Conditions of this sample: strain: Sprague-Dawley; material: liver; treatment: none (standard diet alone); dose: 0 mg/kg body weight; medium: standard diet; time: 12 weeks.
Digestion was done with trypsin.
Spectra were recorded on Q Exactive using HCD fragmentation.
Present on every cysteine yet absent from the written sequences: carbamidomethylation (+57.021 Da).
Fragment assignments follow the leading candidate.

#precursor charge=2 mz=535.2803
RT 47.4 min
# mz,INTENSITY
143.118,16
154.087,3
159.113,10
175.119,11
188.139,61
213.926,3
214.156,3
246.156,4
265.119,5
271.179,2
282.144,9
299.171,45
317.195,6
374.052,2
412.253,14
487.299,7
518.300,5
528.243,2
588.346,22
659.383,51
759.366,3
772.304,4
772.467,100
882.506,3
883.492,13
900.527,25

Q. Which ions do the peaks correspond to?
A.
y1+ +R 175.119
y2+ +A 246.156
b3+ +[Acetyl]-AAP 282.144

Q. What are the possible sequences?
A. [Acetyl]-AAPEAWRAR
Reliability: 99%